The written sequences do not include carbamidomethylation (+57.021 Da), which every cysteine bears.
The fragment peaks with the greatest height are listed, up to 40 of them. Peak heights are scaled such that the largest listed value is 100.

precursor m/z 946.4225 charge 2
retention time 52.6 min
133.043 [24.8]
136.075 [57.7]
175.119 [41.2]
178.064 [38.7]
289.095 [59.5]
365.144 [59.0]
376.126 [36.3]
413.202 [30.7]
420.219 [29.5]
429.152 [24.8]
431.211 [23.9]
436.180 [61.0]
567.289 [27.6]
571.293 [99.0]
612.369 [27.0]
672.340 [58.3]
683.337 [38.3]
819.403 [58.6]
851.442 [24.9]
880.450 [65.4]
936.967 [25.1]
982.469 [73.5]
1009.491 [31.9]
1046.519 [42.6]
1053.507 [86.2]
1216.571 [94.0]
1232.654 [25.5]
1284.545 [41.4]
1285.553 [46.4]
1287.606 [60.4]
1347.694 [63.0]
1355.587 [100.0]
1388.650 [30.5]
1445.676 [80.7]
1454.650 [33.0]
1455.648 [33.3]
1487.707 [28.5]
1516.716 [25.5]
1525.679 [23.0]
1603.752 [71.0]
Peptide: CQSAGTAYAYFTPNNAR
Confidence: firm
PTMs: only the fixed ones
Molecular formula: C81H118N24O27S
Calculated monoisotopic mass: 1890.8319 Da
Intensity explained: 52%
Bonds covered: 12 of 16
Protein: RNA helicase (100121811, A0A7M7GAH5)
Protein positions: 454-470
Precursor neutral mass: 1890.830 Da
Order not shown by the fragments: C1-Q2, P13-A16
Fragment annotation: {"a1": 133.043, "Imm-Y": 136.075, "y1": 175.119, "b2": 289.095, "b3": 376.126, "b4-H2O": 429.152, "y5": 571.293, "y6": 672.340, "y7": 819.403, "y8": 982.469, "y9": 1053.507, "y10": 1216.571, "y11": 1287.606, "y12": 1388.650, "y13": 1445.676, "y14": 1516.716, "y15": 1603.752}
Likely co-fragmented peptide: NSYAVACDEPYSLGTSR (2+), giving b3 365.144, y4 420.219, b4 436.180, y8 880.450, y9 1009.491, y11 1284.545, y12 1355.587, y13 1454.650

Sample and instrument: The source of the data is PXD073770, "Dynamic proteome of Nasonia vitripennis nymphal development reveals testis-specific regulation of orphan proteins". The sample under study is from Nasonia vitripennis. The protein sample was treated with trypsin for digestion. MS instrument: Q Exactive HF.